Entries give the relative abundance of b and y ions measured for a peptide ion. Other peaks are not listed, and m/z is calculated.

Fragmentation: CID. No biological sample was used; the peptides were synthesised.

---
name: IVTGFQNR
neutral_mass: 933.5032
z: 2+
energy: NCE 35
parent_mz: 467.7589
msms:
  175.12: 1  # y1+
  213.16: 26  # b2+
  289.16: 2  # y2+
  314.21: 5  # b3+
  361.68: 33  # y6++
  371.23: 2  # b4+
  411.22: 3  # y7++
  417.22: 7  # y3+
  518.30: 3  # b5+
  564.29: 5  # y4+
  621.31: 12  # y5+
  646.36: 2  # b6+
  722.36: 100  # y6+
  760.40: 1  # b7+
  821.43: 2  # y7+

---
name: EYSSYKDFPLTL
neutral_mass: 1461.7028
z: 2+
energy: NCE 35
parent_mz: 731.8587
msms:
  233.15: 10  # y2+
  293.11: 2  # b2+
  417.24: 18  # y7++
  443.29: 26  # y4+
  467.18: 1  # b4+
  510.72: 1  # b8++
  542.29: 3  # y9++
  559.25: 7  # b9++
  585.81: 3  # y10++
  590.35: 3  # y5+
  615.79: 6  # b10++
  630.24: 4  # b5+
  666.31: 100  # b11++
  667.34: 33  # y11++
  705.38: 6  # y6+
  758.34: 2  # b6+
  833.48: 8  # y7+
  996.54: 5  # y8+
  1020.43: 31  # b8+
  1083.57: 4  # y9+
  1117.48: 1  # b9+
  1170.60: 8  # y10+
  1230.57: 20  # b10+

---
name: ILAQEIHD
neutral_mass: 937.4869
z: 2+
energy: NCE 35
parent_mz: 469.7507
msms:
  227.18: 31  # b2+
  271.10: 5  # y2+
  298.21: 5  # b3+
  356.67: 5  # y6++
  384.19: 6  # y3+
  403.23: 4  # b7++
  413.21: 5  # y7++
  426.27: 3  # b4+
  513.23: 7  # y4+
  555.31: 3  # b5+
  641.29: 11  # y5+
  668.40: 2  # b6+
  712.33: 100  # y6+
  825.41: 8  # y7+

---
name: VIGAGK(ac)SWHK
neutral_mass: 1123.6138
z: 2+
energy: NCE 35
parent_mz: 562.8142
msms:
  213.16: 11  # b2+
  270.18: 8  # b3+
  284.17: 3  # y2+
  284.68: 1  # b6++
  341.22: 4  # b4+
  392.71: 2  # y6++
  428.23: 5  # y7++
  456.74: 100  # y8++
  470.25: 5  # y3+
  513.28: 30  # y9++
  557.28: 9  # y4+
  655.38: 2  # b7+
  727.39: 5  # y5+
  784.41: 32  # y6+
  841.46: 2  # b8+
  855.45: 7  # y7+
  912.47: 95  # y8+
  978.52: 14  # b9+
  1025.55: 1  # y9+

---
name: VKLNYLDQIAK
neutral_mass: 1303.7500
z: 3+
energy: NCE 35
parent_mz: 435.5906
msms:
  147.11: 11  # y1+
  166.12: 2  # y3++
  171.13: 2  # b3++
  218.15: 13  # y2+
  228.17: 4  # b2+
  230.15: 5  # y4++
  287.66: 25  # y5++
  309.68: 11  # b5++
  331.23: 23  # y3+
  341.25: 3  # b3+
  344.21: 38  # y6++
  366.23: 67  # b6++
  423.74: 36  # b7++
  425.74: 9  # y7++
  455.30: 7  # b4+
  459.29: 26  # y4+
  482.76: 12  # y8++
  487.77: 15  # b8++
  539.30: 5  # y9++
  544.31: 39  # b9++
  574.32: 100  # y5+
  579.83: 19  # b10++
  603.35: 5  # y10++
  618.36: 47  # b5+
  687.40: 24  # y6+
  731.45: 12  # b6+
  846.47: 2  # b7+
  850.47: 2  # y7+
  974.53: 3  # b8+

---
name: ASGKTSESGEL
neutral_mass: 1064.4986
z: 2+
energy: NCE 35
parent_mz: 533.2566
msms:
  159.08: 3  # b2+
  261.14: 2  # y2+
  318.17: 4  # y3+
  344.19: 7  # b4+
  374.68: 1  # b8++
  403.19: 5  # b9++
  405.20: 14  # y4+
  425.71: 1  # y8++
  445.24: 10  # b5+
  454.22: 11  # y9++
  467.71: 100  # b10++
  497.74: 9  # y10++
  621.27: 4  # y6+
  661.32: 29  # b7+
  722.32: 9  # y7+
  748.35: 15  # b8+
  805.37: 15  # b9+
  850.42: 2  # y8+
  907.44: 19  # y9+
  934.41: 43  # b10+

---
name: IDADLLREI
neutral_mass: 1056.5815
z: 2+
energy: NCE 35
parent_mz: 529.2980
msms:
  229.12: 40  # b2+
  261.14: 7  # y2+
  300.16: 10  # b3+
  379.72: 4  # y6++
  399.23: 42  # b7++
  415.18: 43  # b4+
  417.25: 91  # y3+
  463.75: 100  # b8++
  472.76: 22  # y8++
  641.35: 23  # b6+
  643.41: 30  # y5+
  758.44: 24  # y6+
  797.45: 29  # b7+
  829.48: 67  # y7+
  926.49: 36  # b8+
  944.50: 14  # y8+